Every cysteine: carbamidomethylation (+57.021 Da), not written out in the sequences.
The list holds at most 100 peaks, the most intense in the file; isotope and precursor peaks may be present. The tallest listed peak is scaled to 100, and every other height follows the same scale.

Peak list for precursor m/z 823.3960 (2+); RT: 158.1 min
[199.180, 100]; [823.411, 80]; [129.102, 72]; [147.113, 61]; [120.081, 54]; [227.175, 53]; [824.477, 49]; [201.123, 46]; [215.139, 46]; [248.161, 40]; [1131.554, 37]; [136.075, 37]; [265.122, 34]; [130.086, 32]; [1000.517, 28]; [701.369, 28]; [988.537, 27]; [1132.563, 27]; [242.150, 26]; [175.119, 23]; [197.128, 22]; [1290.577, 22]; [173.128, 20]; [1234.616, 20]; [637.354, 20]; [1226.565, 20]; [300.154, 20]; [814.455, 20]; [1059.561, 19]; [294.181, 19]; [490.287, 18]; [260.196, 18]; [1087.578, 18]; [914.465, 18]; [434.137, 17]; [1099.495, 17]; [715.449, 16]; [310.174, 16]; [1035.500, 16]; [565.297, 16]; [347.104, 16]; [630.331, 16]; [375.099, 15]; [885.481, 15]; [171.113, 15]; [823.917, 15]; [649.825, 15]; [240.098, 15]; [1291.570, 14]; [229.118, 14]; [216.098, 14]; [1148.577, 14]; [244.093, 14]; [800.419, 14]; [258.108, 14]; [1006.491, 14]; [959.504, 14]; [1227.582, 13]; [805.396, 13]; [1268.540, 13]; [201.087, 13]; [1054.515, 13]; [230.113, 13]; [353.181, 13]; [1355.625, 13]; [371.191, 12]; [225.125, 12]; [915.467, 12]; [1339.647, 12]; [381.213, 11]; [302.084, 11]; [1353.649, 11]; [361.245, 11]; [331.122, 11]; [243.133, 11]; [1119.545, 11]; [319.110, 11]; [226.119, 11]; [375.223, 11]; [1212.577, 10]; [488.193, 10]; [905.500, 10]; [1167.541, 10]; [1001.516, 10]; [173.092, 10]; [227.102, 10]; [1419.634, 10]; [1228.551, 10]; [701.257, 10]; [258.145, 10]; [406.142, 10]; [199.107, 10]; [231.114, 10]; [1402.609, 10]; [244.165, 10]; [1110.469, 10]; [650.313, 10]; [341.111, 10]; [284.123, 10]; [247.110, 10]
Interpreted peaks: 120.081: imm. F | 129.102: y1-H2O | 130.086: y1-NH3 | 136.075: imm. Y | 147.113: y1 | 199.180: a2 | 227.175: b2 | 248.161: y2 | 300.154: int. LEG | 319.110: int. GM[Oxidation]N | 361.245: y3 | 434.137: int. DGM[Oxidation]N | 490.287: y4 | 637.354: y5 | 800.419: y6 | 914.465: y7 | 915.467: y7 iso1 | 1054.515: y9-CH4SO | 1226.565: y11-CH4SO | 1290.577: y11 | 1291.570: y11 iso1
Match: ILEGDGM[Oxidation]NYFEITK
Confidence: 99%
Chemical formula: C73H112N16O25S
Calculated monoisotopic mass: 1644.7705 Da
Precursor mass error: +4.2 ppm
Explained intensity: 33%
Bond coverage: 9 of 13
Observed mass: 1644.777 Da
Residues the ladder does not order: G4-M7

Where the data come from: The analysed material came from Danio rerio. Experimental condition: material: whole brain homogenate. The protein sample was treated with trypsin for digestion. Acquisition instrument: Q Exactive.